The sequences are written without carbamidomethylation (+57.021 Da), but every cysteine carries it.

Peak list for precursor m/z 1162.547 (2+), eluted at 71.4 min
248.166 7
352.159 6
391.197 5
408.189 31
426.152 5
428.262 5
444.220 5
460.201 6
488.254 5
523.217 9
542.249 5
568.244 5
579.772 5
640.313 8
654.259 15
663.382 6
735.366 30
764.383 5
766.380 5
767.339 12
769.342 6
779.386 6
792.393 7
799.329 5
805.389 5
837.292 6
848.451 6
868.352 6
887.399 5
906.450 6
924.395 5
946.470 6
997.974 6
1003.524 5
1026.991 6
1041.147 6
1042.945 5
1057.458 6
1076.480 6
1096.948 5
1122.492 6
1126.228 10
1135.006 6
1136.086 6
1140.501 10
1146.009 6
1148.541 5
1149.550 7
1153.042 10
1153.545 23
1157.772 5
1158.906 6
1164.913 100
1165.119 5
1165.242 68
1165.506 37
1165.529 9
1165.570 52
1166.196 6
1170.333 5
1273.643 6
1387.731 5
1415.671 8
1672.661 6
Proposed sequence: KIWCFGPEGTGPNLLMDCTK [good, 90%]
Chemical formula: C102H158N26O30S3
Calculated mass: 2323.0799 Da
Cleavages seen: 8 of 19
Peak identities:
248.166 7 ?
352.159 6 ?
391.197 5 ?
408.189 31 y3
426.152 5 ?
428.262 5 b3
444.220 5 ?
460.201 6 IWC internal
488.254 5 ?
523.217 9 y4
542.249 5 ?
568.244 5 ?
579.772 5 b10-H2O^2
640.313 8 ?
654.259 15 y5
663.382 6 ?
735.366 30 b5
764.383 5 ?
766.380 5 ?
767.339 12 y6
769.342 6 ?
779.386 6 b14^2
792.393 7 b6
799.329 5 ?
805.389 5 ?
837.292 6 ?
848.451 6 ?
868.352 6 ?
887.399 5 ?
906.450 6 ?
924.395 5 ?
946.470 6 ?
997.974 6 ?
1003.524 5 ?
1026.991 6 ?
1041.147 6 ?
1042.945 5 ?
1057.458 6 ?
1076.480 6 ?
1096.948 5 ?
1122.492 6 ?
1126.228 10 ?
1135.006 6 ?
1136.086 6 ?
1140.501 10 ?
1146.009 6 ?
1148.541 5 y10
1149.550 7 y10+i
1153.042 10 ?
1153.545 23 prec-H2O^2
1157.772 5 ?
1158.906 6 ?
1164.913 100 ?
1165.119 5 ?
1165.242 68 ?
1165.506 37 ?
1165.529 9 ?
1165.570 52 ?
1166.196 6 ?
1170.333 5 ?
1273.643 6 ?
1387.731 5 ?
1415.671 8 ?
1672.661 6 ?

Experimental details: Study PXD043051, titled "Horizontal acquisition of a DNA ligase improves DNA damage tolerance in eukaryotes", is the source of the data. organism=Adineta vaga. Experimental condition: material: whole animal soluble protein extract. Protein digestion was performed with trypsin. Acquisition instrument: timsTOF Pro.